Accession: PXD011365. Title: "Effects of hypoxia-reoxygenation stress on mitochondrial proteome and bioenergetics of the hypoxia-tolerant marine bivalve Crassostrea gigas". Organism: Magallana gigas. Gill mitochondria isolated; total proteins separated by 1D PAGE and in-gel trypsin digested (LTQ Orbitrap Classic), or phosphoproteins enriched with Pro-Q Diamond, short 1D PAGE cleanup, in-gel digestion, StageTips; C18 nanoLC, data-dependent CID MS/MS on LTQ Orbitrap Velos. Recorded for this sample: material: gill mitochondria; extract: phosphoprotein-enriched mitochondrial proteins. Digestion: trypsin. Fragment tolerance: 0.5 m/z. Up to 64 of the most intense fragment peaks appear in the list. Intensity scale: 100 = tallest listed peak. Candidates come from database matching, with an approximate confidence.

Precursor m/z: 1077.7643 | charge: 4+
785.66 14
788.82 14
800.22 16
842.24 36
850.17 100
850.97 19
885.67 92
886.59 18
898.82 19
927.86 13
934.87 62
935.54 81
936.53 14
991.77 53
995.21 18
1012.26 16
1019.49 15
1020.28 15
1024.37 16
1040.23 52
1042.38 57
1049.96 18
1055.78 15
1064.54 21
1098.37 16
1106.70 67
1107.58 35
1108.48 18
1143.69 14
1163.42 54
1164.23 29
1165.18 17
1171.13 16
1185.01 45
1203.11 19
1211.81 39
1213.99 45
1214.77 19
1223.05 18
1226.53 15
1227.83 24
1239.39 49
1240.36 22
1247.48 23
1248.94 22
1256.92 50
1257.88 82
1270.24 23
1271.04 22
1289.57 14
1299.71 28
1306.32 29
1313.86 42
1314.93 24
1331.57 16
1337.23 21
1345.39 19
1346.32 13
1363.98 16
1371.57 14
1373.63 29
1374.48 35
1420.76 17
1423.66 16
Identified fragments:
y14^2 850.17
y15^2 885.67
y18^2 1042.38
y19^2 1106.70
y20^2 1163.42
y22^2 1256.92
y23^2 1313.86
b6 800.22
b10 1289.57
b11 1420.76
b21^2 1270.24
b20-H2O^2 1211.81
y21^2 or y31^3 1213.99
First choice: DYQYVMDNLFMYVISTLETLVAEDYMIVYFHGATPR, probability 90%
Calculated mass: 4307.0305 Da | Precursor mass error: -0.6 ppm | Matched intensity: 32% | Cleavages seen: 10 of 35 | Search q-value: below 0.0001 | Measured neutral mass: 4307.028 Da | Residues the ladder does not order: D1-M6, D7-F10, Y12-V13, S15-T16, T19-V21, E23-R36